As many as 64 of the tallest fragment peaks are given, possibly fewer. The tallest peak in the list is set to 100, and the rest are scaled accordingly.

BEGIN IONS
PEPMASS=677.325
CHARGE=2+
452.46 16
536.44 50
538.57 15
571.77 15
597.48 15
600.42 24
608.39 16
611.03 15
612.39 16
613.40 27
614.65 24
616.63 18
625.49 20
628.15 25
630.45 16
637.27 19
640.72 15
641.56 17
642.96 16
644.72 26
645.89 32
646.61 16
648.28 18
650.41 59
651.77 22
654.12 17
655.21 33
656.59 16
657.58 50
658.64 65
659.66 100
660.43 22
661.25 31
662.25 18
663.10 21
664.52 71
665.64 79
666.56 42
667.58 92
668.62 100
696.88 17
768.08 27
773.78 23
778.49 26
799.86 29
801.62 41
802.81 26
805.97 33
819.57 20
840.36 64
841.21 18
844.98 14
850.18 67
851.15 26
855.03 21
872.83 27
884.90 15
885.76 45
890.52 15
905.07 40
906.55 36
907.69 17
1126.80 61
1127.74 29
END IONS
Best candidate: NLGYQNQPEYK
Confidence: near certain
Chemical formula: C60H88N16O20
Theoretical neutral mass: 1352.6361 Da
Share of listed intensity explained: 19%
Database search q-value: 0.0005
Neutral mass: 1352.635 Da
Order not fixed by the main ion series: N1-L2, G3-Y4, P8-K11
Peak identities: 536.44 y(4) | 664.52 y(5) | 778.49 y(6) | 906.55 y(7) | 1126.80 y(9) | 668.62 prec-H2O++ | 907.69 y(7) isotope | 1127.74 y(9) isotope

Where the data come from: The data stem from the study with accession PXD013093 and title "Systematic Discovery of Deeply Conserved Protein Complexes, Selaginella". Source organism: Selaginella moellendorffii. Recorded for this sample: run type: fraction series; material: green tissue; extract: native protein extract, size exclusion chromatography; fraction: SEC fraction 06. Enzyme: trypsin. Which instrument? Orbitrap Fusion Lumos. Fragments were measured at unit resolution, so match them within 0.5 m/z.